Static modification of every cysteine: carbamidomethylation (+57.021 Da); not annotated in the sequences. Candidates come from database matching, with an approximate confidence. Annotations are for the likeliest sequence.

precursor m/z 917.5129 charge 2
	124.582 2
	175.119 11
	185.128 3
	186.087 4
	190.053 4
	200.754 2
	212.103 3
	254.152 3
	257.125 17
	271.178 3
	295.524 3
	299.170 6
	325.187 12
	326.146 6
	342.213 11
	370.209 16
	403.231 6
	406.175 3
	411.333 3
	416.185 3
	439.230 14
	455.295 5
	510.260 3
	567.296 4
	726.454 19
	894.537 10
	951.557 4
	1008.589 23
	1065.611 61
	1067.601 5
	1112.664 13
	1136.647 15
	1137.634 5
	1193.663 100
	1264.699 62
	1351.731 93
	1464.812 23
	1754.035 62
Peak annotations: y1 +R (175.119), y3 +LD (403.231), y6 +PLI (726.454), y8 +PA (894.537), y9 +G (951.557), y10 +G (1008.589), y11 +G (1065.611), y12 +A (1136.647), y13 +G (1193.663), y14 +A (1264.699), y15 +S (1351.731), y16 +L (1464.812), b2 +LA (185.128), b4 +GG (299.170), b5 +A (370.209), a4 (271.178), a5 (342.213), int AGG (186.087), int GGP (212.103), int AGGA (257.125)
Assignment: LAGGALSAGAGGGPAPLILDR
Confidence: confident, 99%
Formula: C80H136N24O25 | Calculated mass: 1833.0108 Da | Precursor error: +0.2 ppm | Intensity explained: 76% | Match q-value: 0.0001 | Source protein: U4/U6 small nuclear ribonucleoprotein Prp3-like (LOC113506270, A0A7E5WX90) | Protein positions: 231-251 | Taxon: Trichoplusia ni | Measured neutral mass: 1833.011 Da | Residues the ladder does not order: L1-A2, P14-A15, P16-I18, L19-D20

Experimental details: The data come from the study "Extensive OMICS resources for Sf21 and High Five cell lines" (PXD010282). Organisms in this study: Spodoptera frugiperda and Trichoplusia ni. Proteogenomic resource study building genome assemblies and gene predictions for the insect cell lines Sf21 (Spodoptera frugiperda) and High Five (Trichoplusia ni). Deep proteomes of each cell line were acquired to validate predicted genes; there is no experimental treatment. Experimental condition: strain: High Five; material: cells; extract: tryptic peptides, high pH reversed-phase prefractionated; method: MaxQuant Andromeda peak list, HCD FTMS. Proteins were proteolysed with trypsin. Where isotope peaks gave a fragment's charge, it was converted to its singly charged m/z.